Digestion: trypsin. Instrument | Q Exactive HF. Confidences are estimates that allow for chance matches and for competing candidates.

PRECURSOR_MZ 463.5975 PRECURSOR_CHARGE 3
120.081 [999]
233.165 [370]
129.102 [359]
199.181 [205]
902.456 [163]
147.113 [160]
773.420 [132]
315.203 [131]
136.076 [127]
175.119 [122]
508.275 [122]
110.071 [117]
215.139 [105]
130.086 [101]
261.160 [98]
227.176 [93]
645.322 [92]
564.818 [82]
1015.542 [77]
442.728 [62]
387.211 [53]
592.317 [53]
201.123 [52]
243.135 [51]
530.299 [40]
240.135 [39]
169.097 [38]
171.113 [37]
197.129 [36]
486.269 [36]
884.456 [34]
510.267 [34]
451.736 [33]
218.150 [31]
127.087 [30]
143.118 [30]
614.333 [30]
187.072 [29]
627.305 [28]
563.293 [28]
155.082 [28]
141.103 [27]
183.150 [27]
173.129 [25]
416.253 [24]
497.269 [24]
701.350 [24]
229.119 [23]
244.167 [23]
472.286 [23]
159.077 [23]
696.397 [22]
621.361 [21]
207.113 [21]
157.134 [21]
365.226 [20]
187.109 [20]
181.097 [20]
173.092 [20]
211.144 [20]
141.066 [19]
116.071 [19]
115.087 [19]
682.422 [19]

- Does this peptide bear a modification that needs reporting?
  Modifications to report: none.

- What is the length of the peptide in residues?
  Its length is 12 residues.

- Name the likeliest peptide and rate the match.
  {"FLILEKDNTPAK": 0.99}

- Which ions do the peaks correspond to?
  - 120.081: F immonium
- 233.165: a2
- 129.102: y1-H2O
- 199.181: int LI-CO
- 902.456: y8
- 147.113: y1
- 773.420: y7
- 315.203: y3
- 508.275: y9++
- 215.139: int LE-CO
- 130.086: y1-NH3
- 261.160: b2
- 227.176: int LI
- 645.322: y6
- 564.818: y10++
- 1015.542: y9
- 442.728: y8-H2O++
- 387.211: y7++
- 201.123: y2-NH3
- 243.135: int LE
- 530.299: y5
- 169.097: int PA
- 884.456: y8-H2O
- 451.736: y8++
- 218.150: y2
- 627.305: y6-H2O
- 141.103: int PA-CO
- 416.253: y4
- 621.361: y11++